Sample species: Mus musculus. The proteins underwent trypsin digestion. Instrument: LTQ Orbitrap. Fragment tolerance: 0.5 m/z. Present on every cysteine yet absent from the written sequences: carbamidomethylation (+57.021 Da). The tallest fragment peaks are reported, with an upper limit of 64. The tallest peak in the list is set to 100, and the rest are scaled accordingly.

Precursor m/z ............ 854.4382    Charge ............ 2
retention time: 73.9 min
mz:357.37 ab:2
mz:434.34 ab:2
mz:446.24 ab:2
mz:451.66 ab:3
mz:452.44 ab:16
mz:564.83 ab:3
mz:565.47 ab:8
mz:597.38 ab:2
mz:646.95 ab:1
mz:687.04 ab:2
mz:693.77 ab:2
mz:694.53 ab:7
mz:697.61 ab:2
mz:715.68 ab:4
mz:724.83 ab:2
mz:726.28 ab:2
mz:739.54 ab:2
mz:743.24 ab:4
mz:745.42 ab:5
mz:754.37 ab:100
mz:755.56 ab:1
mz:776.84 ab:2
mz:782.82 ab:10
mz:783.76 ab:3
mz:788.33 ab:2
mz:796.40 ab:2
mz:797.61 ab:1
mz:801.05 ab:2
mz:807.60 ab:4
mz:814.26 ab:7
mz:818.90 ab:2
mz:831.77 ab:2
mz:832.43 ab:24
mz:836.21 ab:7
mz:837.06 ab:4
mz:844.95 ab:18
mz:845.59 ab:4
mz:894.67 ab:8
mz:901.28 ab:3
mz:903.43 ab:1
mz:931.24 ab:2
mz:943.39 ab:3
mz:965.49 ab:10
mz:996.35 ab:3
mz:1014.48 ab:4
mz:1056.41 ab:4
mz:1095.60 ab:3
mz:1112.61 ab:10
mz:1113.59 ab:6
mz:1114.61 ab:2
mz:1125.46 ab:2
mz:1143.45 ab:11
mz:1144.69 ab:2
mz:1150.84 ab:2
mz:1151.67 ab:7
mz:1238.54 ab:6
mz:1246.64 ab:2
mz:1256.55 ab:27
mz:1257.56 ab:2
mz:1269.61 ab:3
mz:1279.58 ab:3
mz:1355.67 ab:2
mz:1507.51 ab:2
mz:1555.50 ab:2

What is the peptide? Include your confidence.
AEPMQWASLELPTTK[+6.0201]
Reliability: confident
Close rivals: none close

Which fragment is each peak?
434.34: y(4)-H2O; 452.44: y(4); 565.47: y(5); 694.53: y(6); 726.28: b(6)-NH3; 743.24: b(6); 754.37: y(13)++; 807.60: y(7); 814.26: b(7); 818.90: y(14)++; 844.95: prec-H2O++; 894.67: y(8); 901.28: b(8); 965.49: y(9); 996.35: b(9)-H2O; 1014.48: b(9); 1143.45: b(10); 1151.67: y(10); 1238.54: b(11)-H2O; 1256.55: b(11); 1257.56: b(11) isotope; 1279.58: y(11)

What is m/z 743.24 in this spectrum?
m/z 743.24 = b(6); the first 6 residues (AEPMQW), charge 1+.

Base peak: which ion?
The annotation at m/z 754.37 is y(13)++, which stands for the last 13 residues (PMQWASLELPTTK), charge 2+.

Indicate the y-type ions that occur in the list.
y4, y5, y6, y7, y8, y9, y10, y11, y13 and y14.